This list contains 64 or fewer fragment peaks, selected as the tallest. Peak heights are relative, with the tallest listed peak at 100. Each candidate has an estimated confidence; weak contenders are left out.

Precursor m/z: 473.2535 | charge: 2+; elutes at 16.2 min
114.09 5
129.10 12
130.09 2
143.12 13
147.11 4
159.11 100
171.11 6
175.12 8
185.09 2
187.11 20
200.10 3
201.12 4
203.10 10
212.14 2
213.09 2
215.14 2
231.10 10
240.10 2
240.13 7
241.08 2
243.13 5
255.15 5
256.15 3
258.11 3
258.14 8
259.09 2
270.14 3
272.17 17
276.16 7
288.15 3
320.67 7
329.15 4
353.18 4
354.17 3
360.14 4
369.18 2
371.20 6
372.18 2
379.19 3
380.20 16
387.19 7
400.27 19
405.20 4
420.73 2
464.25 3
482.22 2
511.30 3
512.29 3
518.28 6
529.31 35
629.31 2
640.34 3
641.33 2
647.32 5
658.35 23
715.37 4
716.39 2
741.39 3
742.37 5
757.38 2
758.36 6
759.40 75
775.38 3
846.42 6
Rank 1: SVTEEKPR 0.99
Modified residues: none; Monoisotopic mass: 944.4927 Da; Precursor mass error: -0.3 ppm; Cleavages seen: 6 of 7; Precursor neutral mass: 944.492 Da; Residues the ladder does not order: S1-V2
Ion assignments: {"y1": 175.12, "y2": 272.17, "y3": 400.27, "y4": 529.31, "y5": 658.35, "y6": 759.40, "y6(2+)": 380.20, "b2": 187.11, "b3": 288.15, "y2-NH3": 255.15, "y4-H2O": 511.30, "y4-NH3": 512.29, "y4-H2O(2+)": 256.15, "y5-H2O": 640.34, "y5-NH3": 641.33, "y5-H2O(2+)": 320.67, "y6-H2O": 741.39, "y6-NH3": 742.37, "y6-H2O(2+)": 371.20, "y7-H2O(2+)": 420.73, "b3-H2O": 270.14, "a2": 159.11, "p-H2O(2+)": 464.25, "VT internal": 201.12, "TE-CO internal": 203.10, "TE-H2O internal": 213.09, "TE internal": 231.10, "EK-H2O internal": 240.13, "EE-H2O internal": 241.08, "EK internal": 258.14, "EE internal": 259.09, "TEE internal": 360.14, "EEK-H2O internal": 369.18, "EEK internal": 387.19}

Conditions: Recorded for this sample: run type: standard. The method of fragmentation was HCD. No biological sample was used; the peptides were synthesised.